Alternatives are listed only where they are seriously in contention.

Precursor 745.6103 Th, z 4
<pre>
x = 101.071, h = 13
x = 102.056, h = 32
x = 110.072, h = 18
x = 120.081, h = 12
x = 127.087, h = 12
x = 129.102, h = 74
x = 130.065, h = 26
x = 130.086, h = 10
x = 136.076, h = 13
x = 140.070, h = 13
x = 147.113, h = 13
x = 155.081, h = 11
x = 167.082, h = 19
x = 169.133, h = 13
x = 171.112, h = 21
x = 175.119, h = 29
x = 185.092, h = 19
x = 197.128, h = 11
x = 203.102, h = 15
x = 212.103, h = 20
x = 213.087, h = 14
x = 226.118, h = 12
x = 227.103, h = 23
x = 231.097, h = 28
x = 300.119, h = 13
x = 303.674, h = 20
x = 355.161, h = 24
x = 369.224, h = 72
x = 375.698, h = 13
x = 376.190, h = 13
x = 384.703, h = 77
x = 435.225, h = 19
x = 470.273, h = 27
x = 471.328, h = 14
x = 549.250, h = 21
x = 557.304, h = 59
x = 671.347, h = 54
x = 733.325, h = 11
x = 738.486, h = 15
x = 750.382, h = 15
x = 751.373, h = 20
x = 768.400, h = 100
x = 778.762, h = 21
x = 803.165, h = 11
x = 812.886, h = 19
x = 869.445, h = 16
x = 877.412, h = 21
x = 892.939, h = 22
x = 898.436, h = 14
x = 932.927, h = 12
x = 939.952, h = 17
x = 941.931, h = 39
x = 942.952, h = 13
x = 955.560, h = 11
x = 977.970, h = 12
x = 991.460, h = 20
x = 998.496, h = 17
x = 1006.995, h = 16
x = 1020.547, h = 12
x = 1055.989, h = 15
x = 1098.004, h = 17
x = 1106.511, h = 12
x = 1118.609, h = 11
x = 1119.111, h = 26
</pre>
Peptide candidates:
  LGDS[Phospho]SGPALKRSFEVEEVETPNSTPPR - 45%
  LGDSS[Phospho]GPALKRSFEVEEVETPNSTPPR - 30%
  LGDSSGPALKRS[Phospho]FEVEEVETPNSTPPR - 25%
The fragments leave the site open.
Fragment assignments for the leading candidate: 768.400 y7, 384.703 y7++, 369.224 y3, 557.304 y5, 671.347 y6, 941.931 b17++, 102.056 immonium E, 175.119 y1, 231.097 internal ET, 470.273 y4, 355.161 b4-H3PO4, 892.939 b17-H3PO4++, 877.412 b16++, 171.112 b2, 212.103 internal PN, 751.373 y7-NH3, 991.460 b18++, 812.886 b15++, 435.225 y8++, 998.496 y9, 1098.004 b20-NH3++, 1006.995 b19-H3PO4++, 869.445 y8, 750.382 y7-H2O, 1055.989 b19++, 203.102 internal ET-CO, 213.087 internal ET-H2O, 375.698 y7-H2O++, 376.190 y7-NH3++, 120.081 immonium F, 127.087 internal GP-CO, 1106.511 b20++, 226.118 internal GPA, 932.927 b17-H2O++, 155.081 internal GP

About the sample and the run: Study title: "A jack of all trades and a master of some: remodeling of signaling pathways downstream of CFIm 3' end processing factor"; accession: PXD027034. This sample is of Homo sapiens origin. Recorded for this sample: material: cultured cells (cell line). The instrument was Q Exactive HF.